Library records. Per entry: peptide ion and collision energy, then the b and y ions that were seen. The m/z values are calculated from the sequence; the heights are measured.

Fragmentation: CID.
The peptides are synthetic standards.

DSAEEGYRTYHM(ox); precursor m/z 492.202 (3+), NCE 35
166.053 <30> [y1] 203.066 <120> [b2] 274.103 <20> [b3] 303.112 <20> [y2] 362.166 <40> [y5(2+)]
403.146 <40> [b4] 443.697 <90> [y6(2+)] 454.691 <70> [b8(2+)] 466.175 <50> [y3] 472.208 <400> [y7(2+)]
505.215 <10> [b9(2+)] 532.189 <30> [b5] 536.729 <290> [y8(2+)] 567.223 <50> [y4] 589.210 <80> [b6]
601.251 <669> [y9(2+)] 636.769 <999> [y10(2+)] 655.276 <50> [b11(2+)] 680.285 <40> [y11(2+)]

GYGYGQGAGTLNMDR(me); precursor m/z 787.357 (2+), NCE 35
278.114 <60> [b3] 304.162 <40> [y2] 435.202 <90> [y3] 441.177 <50> [b4] 446.221 <30> [y8(2+)]
474.732 <10> [y9(2+)] 498.198 <50> [b5] 538.761 <40> [y10(2+)] 549.245 <300> [y4] 567.272 <120> [y11(2+)]
626.257 <90> [b6] 648.804 <200> [y12(2+)] 662.329 <240> [y5] 677.314 <609> [y13(2+)] 683.278 <30> [b7]
754.315 <240> [b8] 758.846 <40> [y14(2+)] 763.377 <190> [y6] 811.337 <30> [b9] 820.398 <899> [y7]
891.435 <250> [y8] 912.385 <60> [b10] 948.457 <999> [y9] 1025.469 <90> [b11] 1076.515 <200> [y10]
1133.537 <579> [y11] 1139.512 <40> [b12] 1270.552 <30> [b13] 1296.600 <30> [y12] 1353.622 <40> [y13]
1385.579 <90> [b14]

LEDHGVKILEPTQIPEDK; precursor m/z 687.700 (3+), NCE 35
243.134 <40> [b2] 262.140 <150> [y2] 358.161 <30> [b3] 390.206 <20> [b7(2+)] 391.182 <10> [y3]
446.748 <120> [b8(2+)] 464.243 <410> [y8(2+)] 488.235 <589> [y4] 495.220 <70> [b4] 503.290 <170> [b9(2+)]
528.764 <30> [y9(2+)] 552.241 <60> [b5] 567.811 <370> [b10(2+)] 585.306 <10> [y10(2+)] 601.319 <270> [y5]
616.338 <80> [b11(2+)] 641.848 <30> [y11(2+)] 651.310 <310> [b6] 666.862 <150> [b12(2+)] 705.896 <30> [y12(2+)]
729.378 <110> [y6] 730.891 <180> [b13(2+)] 755.430 <20> [y13(2+)] 779.405 <160> [b7] 783.940 <110> [y14(2+)]
787.433 <400> [b14(2+)] 830.425 <110> [y7] 835.959 <20> [b15(2+)] 852.470 <120> [y15(2+)] 892.489 <170> [b8]
900.481 <330> [b16(2+)] 909.983 <200> [y16(2+)] 927.478 <999> [y8] 957.994 <130> [b17(2+)] 974.505 <20> [y17(2+)]
1005.573 <130> [b9] 1056.521 <180> [y9] 1134.615 <400> [b10] 1169.605 <50> [y10]

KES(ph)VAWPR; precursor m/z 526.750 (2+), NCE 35
175.119 <260> [y1] 258.145 <230> [b2] 262.609 <30> [b4(2+)] 265.148 <20> [y4(2+)] 272.172 <999> [y2]
298.128 <20> [b5(2+)] 391.168 <80> [b6(2+)] 398.181 <80> [y6(2+)] 425.143 <70> [b3] 439.694 <100> [b7(2+)]
458.251 <529> [y3] 462.702 <150> [y7(2+)] 595.249 <160> [b5] 628.357 <420> [y5] 781.328 <420> [b6]
795.355 <170> [y6] 878.381 <60> [b7] 924.398 <80> [y7]

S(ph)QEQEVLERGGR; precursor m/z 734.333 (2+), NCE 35
289.162 <90> [y3] 393.733 <60> [y7(2+)] 445.263 <150> [y4] 458.254 <20> [y8(2+)] 522.283 <470> [y9(2+)]
574.306 <70> [y5] 586.805 <350> [y10(2+)] 618.766 <10> [b10(2+)] 647.277 <30> [b11(2+)] 650.834 <999> [y11(2+)]
682.208 <40> [b5] 687.390 <70> [y6] 786.458 <100> [y7] 894.360 <20> [b7] 915.501 <40> [y8]
1179.504 <20> [b9] 1293.547 <20> [b11]

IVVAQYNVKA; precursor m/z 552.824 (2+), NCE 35
213.160 <280> [b2] 218.150 <100> [y2] 312.228 <100> [b3] 317.218 <20> [y3] 383.265 <80> [b4]
431.261 <80> [y4] 446.748 <270> [y8(2+)] 496.282 <40> [y9(2+)] 508.300 <160> [b9(2+)] 511.324 <100> [b5]
594.325 <150> [y5] 674.387 <90> [b6] 722.383 <180> [y6] 788.430 <40> [b7] 793.420 <380> [y7]
887.499 <460> [b8] 892.489 <999> [y8] 991.557 <30> [y9]

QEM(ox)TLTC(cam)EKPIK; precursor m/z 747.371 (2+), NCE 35
357.250 <799> [y3] 485.345 <599> [y4] 619.276 <999> [b5] 674.318 <400> [b11(2+)] 683.341 <999> [y11(2+)]
720.323 <200> [b6] 774.418 <400> [y6] 875.466 <999> [y7] 988.550 <200> [y8]

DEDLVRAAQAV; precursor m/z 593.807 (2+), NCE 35
189.123 <50> [y2] 245.077 <40> [b2] 317.182 <100> [y3] 360.104 <80> [b3] 388.219 <40> [y4]
414.259 <20> [y8(2+)] 435.719 <20> [b8(2+)] 459.256 <70> [y5] 471.772 <40> [y9(2+)] 473.188 <90> [b4]
499.749 <260> [b9(2+)] 535.267 <999> [b10(2+)] 536.293 <110> [y10(2+)] 572.256 <360> [b5] 615.357 <260> [y6]
714.426 <140> [y7] 728.357 <120> [b6] 799.394 <90> [b7] 827.510 <40> [y8] 870.432 <370> [b8]
942.537 <50> [y9] 998.490 <360> [b9] 1069.527 <40> [b10]